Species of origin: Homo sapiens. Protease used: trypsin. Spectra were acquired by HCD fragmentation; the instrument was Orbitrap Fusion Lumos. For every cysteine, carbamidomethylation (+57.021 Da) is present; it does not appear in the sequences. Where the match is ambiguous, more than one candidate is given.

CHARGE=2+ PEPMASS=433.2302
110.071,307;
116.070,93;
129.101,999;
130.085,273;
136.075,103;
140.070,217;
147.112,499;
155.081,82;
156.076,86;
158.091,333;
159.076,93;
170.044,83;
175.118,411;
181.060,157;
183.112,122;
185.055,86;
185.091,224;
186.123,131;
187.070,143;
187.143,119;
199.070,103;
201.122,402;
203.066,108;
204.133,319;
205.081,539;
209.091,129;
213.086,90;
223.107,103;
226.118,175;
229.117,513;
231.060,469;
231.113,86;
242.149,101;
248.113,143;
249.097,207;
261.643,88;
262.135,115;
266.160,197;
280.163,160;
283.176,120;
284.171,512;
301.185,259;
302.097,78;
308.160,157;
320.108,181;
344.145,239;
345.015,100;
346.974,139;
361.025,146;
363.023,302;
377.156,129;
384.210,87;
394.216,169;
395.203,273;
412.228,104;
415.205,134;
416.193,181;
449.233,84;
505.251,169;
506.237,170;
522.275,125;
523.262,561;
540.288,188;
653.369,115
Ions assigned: 110.071: immonium H, 129.101: y1-H2O, 130.085: y1-NH3, 147.112: y1, 185.091: a2, 213.086: b2, 262.135: y4-NH3++, 266.160: y2-H2O, 284.171: y2, 308.160: b3-H2O, 394.216: y3-H2O, 395.203: y3-NH3, 412.228: y3, 522.275: y4-H2O, 523.262: y4-NH3, 540.288: y4, 653.369: y5
Ranking: {"[Glu->pyro-Glu]-ETLQQHK": "70%", "something else": "30%"}
Precursor neutral mass: 864.446 Da